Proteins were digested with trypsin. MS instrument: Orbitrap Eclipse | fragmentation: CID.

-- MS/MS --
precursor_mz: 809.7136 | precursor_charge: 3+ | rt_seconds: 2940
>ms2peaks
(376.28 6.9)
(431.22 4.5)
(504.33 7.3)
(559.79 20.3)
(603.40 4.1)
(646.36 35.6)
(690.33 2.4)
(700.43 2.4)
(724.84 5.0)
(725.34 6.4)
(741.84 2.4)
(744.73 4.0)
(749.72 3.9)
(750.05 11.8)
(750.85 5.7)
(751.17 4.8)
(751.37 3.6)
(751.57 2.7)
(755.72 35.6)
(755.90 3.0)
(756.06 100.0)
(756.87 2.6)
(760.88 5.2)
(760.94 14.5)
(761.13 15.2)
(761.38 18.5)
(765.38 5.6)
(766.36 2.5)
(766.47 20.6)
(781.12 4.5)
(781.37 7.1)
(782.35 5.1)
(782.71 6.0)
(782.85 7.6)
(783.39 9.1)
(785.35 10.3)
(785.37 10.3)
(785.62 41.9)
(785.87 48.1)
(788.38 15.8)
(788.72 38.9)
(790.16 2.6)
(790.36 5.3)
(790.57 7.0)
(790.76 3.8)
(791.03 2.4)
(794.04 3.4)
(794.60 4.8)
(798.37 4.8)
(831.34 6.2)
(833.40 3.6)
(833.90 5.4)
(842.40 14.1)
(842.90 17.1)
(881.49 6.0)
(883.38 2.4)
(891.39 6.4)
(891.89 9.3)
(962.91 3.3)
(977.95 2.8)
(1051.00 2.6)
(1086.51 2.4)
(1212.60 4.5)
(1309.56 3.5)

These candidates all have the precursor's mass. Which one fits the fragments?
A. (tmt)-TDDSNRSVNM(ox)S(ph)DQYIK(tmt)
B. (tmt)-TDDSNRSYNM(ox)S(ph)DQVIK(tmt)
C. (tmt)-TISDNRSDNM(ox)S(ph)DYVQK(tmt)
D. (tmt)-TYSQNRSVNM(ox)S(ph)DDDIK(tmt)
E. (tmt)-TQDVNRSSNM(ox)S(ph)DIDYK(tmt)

The answer is C.

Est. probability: 0.99
Interpreted peaks:
  376.28 y(1)
  504.33 y(2)
  559.79 b(8) 2+
  603.40 y(3)
  646.36 b(4)
  690.33 b(10) 2+
  724.84 b(11)-H3PO4 2+
  725.34 b(11)-H3PO4 2+ iso1
  766.47 y(4)
  782.35 b(12)-H3PO4 2+
  782.85 b(12)-H3PO4 2+ iso1
  785.37 y(11)-H3PO4 2+
  788.38 parent-CH4SO 3+
  788.72 parent-CH4SO 3+ iso1
  831.34 b(12) 2+
  842.40 y(12)-H3PO4 2+
  842.90 y(12)-H3PO4 2+ iso1
  881.49 y(5)
  891.39 y(12) 2+
  891.89 y(12) 2+ iso1
  1309.56 y(8)